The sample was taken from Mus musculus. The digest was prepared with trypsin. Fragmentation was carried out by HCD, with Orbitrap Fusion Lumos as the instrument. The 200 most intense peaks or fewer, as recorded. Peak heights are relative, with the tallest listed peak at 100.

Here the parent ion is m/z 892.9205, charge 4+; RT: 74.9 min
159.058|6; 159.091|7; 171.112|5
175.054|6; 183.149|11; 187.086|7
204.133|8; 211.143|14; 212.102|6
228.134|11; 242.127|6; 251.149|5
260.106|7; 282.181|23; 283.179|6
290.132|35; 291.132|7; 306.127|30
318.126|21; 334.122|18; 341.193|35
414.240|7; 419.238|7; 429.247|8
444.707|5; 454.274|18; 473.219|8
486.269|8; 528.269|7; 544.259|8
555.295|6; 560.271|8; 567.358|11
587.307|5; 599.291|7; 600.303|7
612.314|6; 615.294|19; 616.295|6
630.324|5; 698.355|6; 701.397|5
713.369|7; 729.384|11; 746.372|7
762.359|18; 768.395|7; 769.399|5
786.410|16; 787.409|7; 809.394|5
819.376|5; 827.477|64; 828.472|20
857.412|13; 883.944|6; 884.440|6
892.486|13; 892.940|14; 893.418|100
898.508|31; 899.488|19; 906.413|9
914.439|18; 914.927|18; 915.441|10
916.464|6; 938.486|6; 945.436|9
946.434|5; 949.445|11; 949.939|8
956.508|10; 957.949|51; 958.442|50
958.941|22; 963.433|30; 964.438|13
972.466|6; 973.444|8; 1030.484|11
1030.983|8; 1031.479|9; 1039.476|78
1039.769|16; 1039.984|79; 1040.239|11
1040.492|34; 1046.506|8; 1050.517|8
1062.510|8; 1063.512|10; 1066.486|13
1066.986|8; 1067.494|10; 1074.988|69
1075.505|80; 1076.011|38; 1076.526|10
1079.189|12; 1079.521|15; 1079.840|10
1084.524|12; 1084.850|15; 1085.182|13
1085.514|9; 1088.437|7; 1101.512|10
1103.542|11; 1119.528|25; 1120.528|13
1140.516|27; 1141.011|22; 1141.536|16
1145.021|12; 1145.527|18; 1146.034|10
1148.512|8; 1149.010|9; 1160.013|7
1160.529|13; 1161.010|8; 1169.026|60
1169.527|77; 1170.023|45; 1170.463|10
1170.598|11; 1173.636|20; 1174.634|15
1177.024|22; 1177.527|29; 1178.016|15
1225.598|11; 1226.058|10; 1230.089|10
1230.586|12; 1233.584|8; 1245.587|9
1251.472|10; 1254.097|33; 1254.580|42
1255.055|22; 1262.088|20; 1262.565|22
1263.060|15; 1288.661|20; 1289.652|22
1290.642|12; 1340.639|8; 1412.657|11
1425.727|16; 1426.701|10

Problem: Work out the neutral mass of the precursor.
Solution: Evaluating 4 × (m/z − 1.00728) gives 3567.653 Da.

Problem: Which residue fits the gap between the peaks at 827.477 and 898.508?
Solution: The spacing comes out at 71.031. That corresponds to alanine (A), residue mass 71.037.

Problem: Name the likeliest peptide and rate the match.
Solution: M(+15.99)WPLAFGSGVGLGMAYSNC(+57.02)QHDFQAPYLLHGK
Estimated confidence: almost certain, 99%
Competing matches: none found

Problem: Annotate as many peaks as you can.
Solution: 204.133 y2+ | 341.193 y3+ | 454.274 y4+ | 567.358 y5+ | 827.477 y7+ | 414.240 y7++ | 898.508 y8+ | 1173.636 y10+ | 1288.661 y11+ | 1425.727 y12+ | 713.369 y12++ | 857.412 y14++ | 914.439 y15++ | 957.949 y16++ | 1039.476 y17++ | 1074.988 y18++ | 1140.516 y19++ | 1169.026 y20++ | 1254.097 y22++ | 1079.189 y30+++ | 334.122 b2+ | 544.259 b4+ | 615.294 b5+ | 762.359 b6+ | 819.376 b7+ | 906.413 b8+ | 963.433 b9+ | 1062.510 b10+ | 1119.528 b11+ | 1289.652 b13+ | 1141.536 b31+++ | 768.395 y13-H2O++ | 949.445 y16-NH3++ | 1030.484 y17-H2O++ | 1066.486 y18-NH3++ | 1160.013 y20-H2O++ | 1160.529 y20-NH3++ | 1245.587 y22-NH3++ | 945.436 b9-H2O+ | 1101.512 b11-H2O+ | 306.127 a2+ | 171.112 internal GL | 183.149 internal PL-CO | 211.143 internal PL | 228.134 internal GLG | 251.149 internal LH | 260.106 internal GMA | 282.181 internal PLA | 429.247 internal PLAF | 486.269 internal PLAFG | 159.091 imm W | 616.295 b5+ 13C | 946.434 b9-H2O+ 13C | 949.939 y16-NH3++ 13C | 964.438 b9+ 13C | 1030.983 y17-H2O++ 13C | 1031.479 y17-H2O++ 13C2 | 1039.984 y17++ 13C | 1040.492 y17++ 13C2 | 1063.512 b10+ 13C | 1066.986 y18-NH3++ 13C | 1067.494 y18-NH3++ 13C2 | 1079.521 y30+++ 13C | 1120.528 b11+ 13C | 1141.011 y19++ 13C | 1169.527 y20++ 13C | 1170.023 y20++ 13C2 | 1174.634 y10+ 13C

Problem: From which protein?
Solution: MICOS complex subunit Mic10 (Micos10, Q7TNS2), residues 40 to 71.

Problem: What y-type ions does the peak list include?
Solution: y2, y3, y4, y5, y7, y8, y10, y11, y12, y14, y15, y16, y17, y18, y19, y20, y22 and y30.

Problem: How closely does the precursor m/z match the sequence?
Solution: The mass error is +0.1 ppm, as the calculated m/z is 892.9204.

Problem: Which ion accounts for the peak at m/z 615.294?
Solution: The identity of the m/z 615.294 peak is b5+: the first 5 residues (MWPLA), charge 1+.